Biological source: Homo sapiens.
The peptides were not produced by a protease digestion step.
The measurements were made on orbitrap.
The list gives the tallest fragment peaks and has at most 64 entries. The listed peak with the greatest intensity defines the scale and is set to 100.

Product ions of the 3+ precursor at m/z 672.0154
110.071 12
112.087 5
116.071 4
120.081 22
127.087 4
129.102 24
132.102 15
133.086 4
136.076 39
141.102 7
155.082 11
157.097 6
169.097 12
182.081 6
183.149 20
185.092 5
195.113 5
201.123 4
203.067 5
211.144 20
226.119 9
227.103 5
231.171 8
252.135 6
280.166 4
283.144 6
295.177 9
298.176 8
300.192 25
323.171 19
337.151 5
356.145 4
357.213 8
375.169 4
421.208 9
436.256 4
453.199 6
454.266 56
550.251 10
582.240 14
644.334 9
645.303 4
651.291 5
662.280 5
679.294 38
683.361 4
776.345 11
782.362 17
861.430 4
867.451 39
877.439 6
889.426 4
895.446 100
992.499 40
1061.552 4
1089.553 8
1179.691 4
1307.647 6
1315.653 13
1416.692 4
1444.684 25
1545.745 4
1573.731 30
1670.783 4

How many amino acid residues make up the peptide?
Number of residues: 17.

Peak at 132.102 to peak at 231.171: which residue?
Measured gap 99.069 versus residue mass 99.068: a match to valine (V).

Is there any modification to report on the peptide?
No, nothing to report.

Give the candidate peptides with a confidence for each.
EMIRDHLPPPEEEPLVL
Certainty: 99%

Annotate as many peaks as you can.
{"y1": 132.102, "y2": 231.171, "b5": 645.303, "b6": 782.362, "b7": 895.446, "b8": 992.499, "b9": 1089.553, "b11": 1315.653, "b12": 1444.684, "b13": 1573.731, "b14": 1670.783, "b7-H2O": 877.439, "a7": 867.451, "a9": 1061.552, "a12": 1416.692, "a13": 1545.745, "int(PEE)": 356.145, "int(PPPE)": 421.208, "int(PPEE)": 453.199, "int(PPPEE)": 550.251, "int(PPEEE)": 582.240, "int(PPPEEE)": 679.294, "imm. H": 110.071, "imm. R-NH3": 112.087}

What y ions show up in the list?
y1 and y2.

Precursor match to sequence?
Taking 672.0153 as the calculated m/z, the error equals +0.1 ppm.

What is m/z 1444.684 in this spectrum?
Peak m/z 1444.684 -> b12: the first 12 residues (EMIRDHLPPPEE), charge 1+.

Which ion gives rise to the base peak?
What appears at m/z 895.446 is b7, namely the first 7 residues (EMIRDHL), charge 1+.